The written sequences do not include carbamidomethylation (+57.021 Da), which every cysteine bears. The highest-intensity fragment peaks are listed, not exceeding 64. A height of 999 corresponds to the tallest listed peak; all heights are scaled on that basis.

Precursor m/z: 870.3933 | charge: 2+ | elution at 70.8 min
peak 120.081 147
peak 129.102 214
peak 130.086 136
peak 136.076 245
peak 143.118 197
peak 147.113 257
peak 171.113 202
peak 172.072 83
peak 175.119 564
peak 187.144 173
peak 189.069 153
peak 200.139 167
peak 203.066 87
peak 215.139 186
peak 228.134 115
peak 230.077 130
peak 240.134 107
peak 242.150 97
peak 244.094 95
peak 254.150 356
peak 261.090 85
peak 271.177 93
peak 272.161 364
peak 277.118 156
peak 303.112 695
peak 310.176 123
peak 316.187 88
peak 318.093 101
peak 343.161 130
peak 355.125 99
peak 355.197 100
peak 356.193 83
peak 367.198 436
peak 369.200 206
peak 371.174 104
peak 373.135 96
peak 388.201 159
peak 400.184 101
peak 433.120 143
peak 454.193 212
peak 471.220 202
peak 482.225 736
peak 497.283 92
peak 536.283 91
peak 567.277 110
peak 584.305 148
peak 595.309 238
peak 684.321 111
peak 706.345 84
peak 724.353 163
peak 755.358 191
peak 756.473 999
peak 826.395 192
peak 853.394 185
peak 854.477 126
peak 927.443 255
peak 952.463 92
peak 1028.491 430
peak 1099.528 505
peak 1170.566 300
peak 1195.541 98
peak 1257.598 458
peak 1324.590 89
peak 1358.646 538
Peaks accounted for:
  147.113 y1
  310.176 y2
  367.198 y3
  482.225 y4
  595.309 y5
  724.353 y6
  853.394 y7
  952.463 y8
  1195.541 y10
  1324.590 y11
  189.069 b2
  303.112 b3
  129.102 y1-H2O
  130.086 y1-NH3
  706.345 y6-H2O
  343.161 internal DQV
  355.125 internal EDQ-H2O
  373.135 internal EDQ
  136.076 imm. Y
Peptide matches:
1) MGNIEDQVEEIN[+0.9840]GYK | confident, 99%
Chemical formula: C73H114N18O29S
Calculated monoisotopic mass: 1738.7720 Da
Precursor mass error: +0.0 ppm
Backbone bonds with an ion: 12 of 14
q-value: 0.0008
Observed mass: 1738.772 Da
Residues the ladder does not order: M1-G2, D6-Q7

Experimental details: Taxon: Staphylococcus aureus. Experimental condition: strain: SA191REV (sequence type 239); material: cells; medium: LB. Protease: trypsin. What were the spectra measured on? Q Exactive HF.